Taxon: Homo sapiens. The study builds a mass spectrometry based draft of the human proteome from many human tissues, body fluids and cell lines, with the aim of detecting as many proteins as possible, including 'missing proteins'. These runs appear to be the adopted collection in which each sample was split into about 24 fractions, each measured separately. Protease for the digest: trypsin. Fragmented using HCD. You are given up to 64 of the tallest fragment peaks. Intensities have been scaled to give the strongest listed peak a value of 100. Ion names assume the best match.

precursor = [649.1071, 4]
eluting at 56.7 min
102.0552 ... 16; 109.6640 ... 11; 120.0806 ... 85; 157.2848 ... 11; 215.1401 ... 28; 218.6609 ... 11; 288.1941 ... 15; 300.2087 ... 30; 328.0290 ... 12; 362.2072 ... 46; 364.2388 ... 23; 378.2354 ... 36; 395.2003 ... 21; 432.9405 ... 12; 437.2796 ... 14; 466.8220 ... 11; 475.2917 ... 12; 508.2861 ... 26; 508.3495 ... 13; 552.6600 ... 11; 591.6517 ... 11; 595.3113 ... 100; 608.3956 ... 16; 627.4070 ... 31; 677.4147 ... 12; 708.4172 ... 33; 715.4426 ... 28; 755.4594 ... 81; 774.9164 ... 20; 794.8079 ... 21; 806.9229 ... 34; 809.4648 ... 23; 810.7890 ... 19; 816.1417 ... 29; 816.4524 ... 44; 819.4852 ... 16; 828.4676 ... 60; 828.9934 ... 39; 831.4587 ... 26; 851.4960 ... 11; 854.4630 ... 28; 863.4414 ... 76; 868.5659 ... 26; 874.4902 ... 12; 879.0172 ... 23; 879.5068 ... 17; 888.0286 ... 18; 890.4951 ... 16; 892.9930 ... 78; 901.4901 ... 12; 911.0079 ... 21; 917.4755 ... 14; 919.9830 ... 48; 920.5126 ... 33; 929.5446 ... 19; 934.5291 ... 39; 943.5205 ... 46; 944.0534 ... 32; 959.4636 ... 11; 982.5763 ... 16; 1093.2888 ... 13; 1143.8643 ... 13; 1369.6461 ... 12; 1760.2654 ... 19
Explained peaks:
395.2003,y3 +M[+15.9949]TK
508.2861,y4 +L
595.3113,y5 +S
809.4648,y7 +TL
863.4414,y14(2+)
919.9830,y15(2+) +I
627.4070,b5
755.4594,b6 +Q
378.2354,b6(2+)
828.4676,b13(2+)
552.6600,b13(3+)
892.9930,b14(2+) +E
943.5205,b15(2+) +T
816.4524,b20(3+)
874.4902,y8-CH4SO
934.5291,b15-H2O(2+)
215.1401,int(TL)
608.3956,int(PRLLQ)
102.0552,imm E
120.0806,imm F
Shortlist: {"FPRLLQIIERYPEETLSLM[+15.9949]TK": "99%"}
PTMs: oxidation on M19; Intensity explained: 50%; Backbone bonds with an ion: 10 of 20; Protein match: DNA-dependent protein kinase catalytic subunit (PRKDC, P78527); Residues: 3465-3485; Protein's organism: Homo sapiens; Observed mass: 2592.399 Da; Stretches of unproven order: F1-L5, I8-E13, M19-T20